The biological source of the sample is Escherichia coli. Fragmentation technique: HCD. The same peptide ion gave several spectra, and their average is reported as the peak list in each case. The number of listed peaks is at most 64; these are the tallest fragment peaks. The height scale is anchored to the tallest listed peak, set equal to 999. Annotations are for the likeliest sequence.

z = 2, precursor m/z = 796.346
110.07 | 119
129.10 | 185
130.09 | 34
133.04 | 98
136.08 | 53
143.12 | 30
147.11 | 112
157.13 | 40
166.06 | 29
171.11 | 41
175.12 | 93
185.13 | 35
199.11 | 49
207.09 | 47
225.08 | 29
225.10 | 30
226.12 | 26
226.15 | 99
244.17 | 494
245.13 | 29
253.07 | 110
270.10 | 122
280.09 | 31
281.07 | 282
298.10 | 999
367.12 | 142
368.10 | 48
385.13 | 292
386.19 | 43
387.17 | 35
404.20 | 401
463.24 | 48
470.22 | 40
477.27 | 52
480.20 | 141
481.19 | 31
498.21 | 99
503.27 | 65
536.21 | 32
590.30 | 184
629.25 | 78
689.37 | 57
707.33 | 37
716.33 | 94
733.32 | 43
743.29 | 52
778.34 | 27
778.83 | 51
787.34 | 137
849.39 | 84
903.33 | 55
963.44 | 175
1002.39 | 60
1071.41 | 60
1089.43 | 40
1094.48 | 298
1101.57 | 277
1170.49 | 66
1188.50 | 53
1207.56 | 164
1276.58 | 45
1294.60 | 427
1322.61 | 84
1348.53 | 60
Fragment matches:
b2 298.10
y2 244.17
y11 1294.60
y3 404.20
y9 1094.48
b3 385.13
y1-H2O 129.10
y5 590.30
y8 963.44
y10 1207.56
b3-H2O 367.12
b4-H2O 480.20
parent-H2O^2 787.34
a2 270.10
imm. H 110.07
y1 147.11
y2-H2O 226.15
b4 498.21
a1 133.04
y12^2 716.33
y7 849.39
b5 629.25
b10-H2O 1170.49
y4 503.27
b11 1348.53
b9-H2O 1071.41
b8 1002.39
y6 689.37
b7 903.33
b10 1188.50
b6 743.29
HS-H2O internal 207.09
y11-H2O 1276.58
y3-H2O 386.19
a4 470.22
b9 1089.43
y12-H2O^2 707.33
y3-NH3 387.17
y1-NH3 130.09
b9-H2O^2 536.21
b2-H2O 280.09
HS internal 225.10
IM internal 245.13
Call: C[+57.0215]HSIMNC[+57.0215]VSVC[+57.0215]PK (99%)
Intensity explained: 80%
Source protein: Succinate dehydrogenase iron-sulfur subunit (sdhB, P07014)
Residues: 206-218
Taxon: Escherichia coli
Order not fixed by the main ion series: none